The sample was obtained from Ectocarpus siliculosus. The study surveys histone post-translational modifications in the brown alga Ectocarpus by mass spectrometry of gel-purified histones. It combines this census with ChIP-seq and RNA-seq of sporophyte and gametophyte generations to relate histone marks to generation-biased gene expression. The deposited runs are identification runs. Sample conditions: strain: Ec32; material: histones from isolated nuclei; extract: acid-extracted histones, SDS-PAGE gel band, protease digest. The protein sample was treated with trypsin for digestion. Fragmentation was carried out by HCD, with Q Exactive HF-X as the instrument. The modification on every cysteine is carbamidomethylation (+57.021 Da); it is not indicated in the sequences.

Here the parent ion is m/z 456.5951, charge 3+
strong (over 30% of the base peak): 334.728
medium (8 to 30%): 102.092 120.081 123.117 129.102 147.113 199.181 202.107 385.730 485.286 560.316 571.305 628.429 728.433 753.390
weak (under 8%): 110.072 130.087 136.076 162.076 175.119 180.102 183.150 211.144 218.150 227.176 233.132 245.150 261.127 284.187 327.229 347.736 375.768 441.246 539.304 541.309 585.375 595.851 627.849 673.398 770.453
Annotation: y1 (147.113) | y2 (218.150) | y5 (541.309) | y7 (753.390) | y8 2+ (441.246) | y10 2+ (571.305) | y11 2+ (627.849) | b2 (227.176) | y1-H2O (129.102) | y1-NH3 (130.087) | y10-CH4SO 2+ (539.304) | y11-CH4SO 2+ (595.851) | a2 (199.181) | imm. H (110.072)
Hits:
#1 LLM[Oxidation]IKPDHSVAK | confident, 99%
Calculated mass: 1366.7643 Da
Cleavages seen: 7 of 11
Protein: Imm downregulated 15 (Esi_0008_0225, D7G761)
Location: 350-361
Organism: Ectocarpus siliculosus
Observed mass: 1366.763 Da
Order not fixed by the main ion series: M3-I4, P6-D7, H8-V10